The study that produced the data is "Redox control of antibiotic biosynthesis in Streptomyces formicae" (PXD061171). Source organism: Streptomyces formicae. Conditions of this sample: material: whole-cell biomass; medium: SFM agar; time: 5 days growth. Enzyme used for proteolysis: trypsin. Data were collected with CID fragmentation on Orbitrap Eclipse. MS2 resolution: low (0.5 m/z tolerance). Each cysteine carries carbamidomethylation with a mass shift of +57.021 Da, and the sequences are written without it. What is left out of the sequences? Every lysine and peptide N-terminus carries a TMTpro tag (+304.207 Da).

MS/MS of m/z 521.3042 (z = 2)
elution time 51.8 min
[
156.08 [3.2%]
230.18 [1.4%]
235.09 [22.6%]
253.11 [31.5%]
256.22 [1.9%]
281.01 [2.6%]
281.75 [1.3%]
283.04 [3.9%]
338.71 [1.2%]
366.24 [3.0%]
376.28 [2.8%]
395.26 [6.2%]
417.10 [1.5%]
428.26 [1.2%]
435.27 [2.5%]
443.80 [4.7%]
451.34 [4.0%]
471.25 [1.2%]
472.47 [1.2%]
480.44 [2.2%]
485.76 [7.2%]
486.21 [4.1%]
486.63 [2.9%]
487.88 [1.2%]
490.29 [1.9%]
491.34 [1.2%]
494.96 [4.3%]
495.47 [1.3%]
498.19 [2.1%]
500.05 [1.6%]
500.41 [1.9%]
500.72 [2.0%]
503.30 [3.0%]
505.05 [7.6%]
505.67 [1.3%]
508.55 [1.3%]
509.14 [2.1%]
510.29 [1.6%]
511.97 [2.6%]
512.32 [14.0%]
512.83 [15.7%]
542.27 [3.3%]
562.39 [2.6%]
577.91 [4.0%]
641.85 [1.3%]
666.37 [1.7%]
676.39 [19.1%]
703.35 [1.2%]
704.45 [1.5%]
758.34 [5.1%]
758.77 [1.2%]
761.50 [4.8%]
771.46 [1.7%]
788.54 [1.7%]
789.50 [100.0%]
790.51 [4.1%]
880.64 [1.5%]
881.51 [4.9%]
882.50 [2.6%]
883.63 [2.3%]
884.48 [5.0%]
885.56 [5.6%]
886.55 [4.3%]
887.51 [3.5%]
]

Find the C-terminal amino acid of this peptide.
The residue is histidine (H).

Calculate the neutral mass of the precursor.
M = (m/z − 1.00728) × 2 = 1040.594 Da.

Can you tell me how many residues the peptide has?
Length: 7 residues.

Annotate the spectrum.
156.08 -> y1, 235.09 -> y2-H2O, 253.11 -> y2, 366.24 -> y3, 435.27 -> a2, 512.32 -> precursor-H2O²⁺, 562.39 -> b3, 676.39 -> b4, 761.50 -> a5, 789.50 -> b5, 790.51 -> b5 isotope, 886.55 -> b6

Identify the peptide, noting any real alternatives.
* GTVNLPH, 0.95

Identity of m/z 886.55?
The peak at m/z 886.55 is the ion b6, which here means the first 6 residues (GTVNLP), charge 1+.

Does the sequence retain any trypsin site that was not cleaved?
No site was missed.